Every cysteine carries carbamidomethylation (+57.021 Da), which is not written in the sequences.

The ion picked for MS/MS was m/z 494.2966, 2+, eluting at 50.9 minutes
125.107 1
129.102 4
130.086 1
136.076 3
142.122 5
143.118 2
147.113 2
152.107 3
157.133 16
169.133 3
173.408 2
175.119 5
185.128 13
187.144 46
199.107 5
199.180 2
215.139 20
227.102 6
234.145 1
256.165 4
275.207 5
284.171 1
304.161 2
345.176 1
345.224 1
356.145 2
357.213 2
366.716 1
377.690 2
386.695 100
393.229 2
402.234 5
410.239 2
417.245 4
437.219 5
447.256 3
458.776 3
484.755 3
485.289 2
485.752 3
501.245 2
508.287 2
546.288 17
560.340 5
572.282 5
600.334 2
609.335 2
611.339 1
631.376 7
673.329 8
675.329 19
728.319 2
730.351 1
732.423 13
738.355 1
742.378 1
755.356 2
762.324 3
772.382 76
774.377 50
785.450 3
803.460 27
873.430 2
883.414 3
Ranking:
* ALATALGDKK [secure, 99%]
Modifications: none
Chemical formula: C43H78N12O14
Precursor error: +2.6 ppm
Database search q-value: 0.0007
Protein: Lamin-B1 (LMNB1, P20700)
Position in protein: 148-157
Measured neutral mass: 986.579 Da
Cleavage: one end was not made by the enzyme
Order not fixed by the main ion series: G7-D8
Marked peaks: 147.11 y1+ | 275.21 y2+ | 447.26 y4+ | 560.34 y5+ | 631.38 y6+ | 732.42 y7+ | 366.72 y7++ | 803.46 y8+ | 402.23 y8++ | 458.78 y9++ | 185.13 b2+ | 256.17 b3+ | 357.21 b4+ | 129.10 y1-H2O+ | 130.09 y1-NH3+ | 785.45 y8-H2O+ | 393.23 y8-H2O++ | 410.24 b5-H2O+ | 157.13 a2+ | 485.29 parent-H2O++

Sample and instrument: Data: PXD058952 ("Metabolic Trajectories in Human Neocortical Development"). The sample analysed here came from Homo sapiens. The proteins underwent trypsin digestion. Instrument = Orbitrap Fusion; fragmentation = HCD.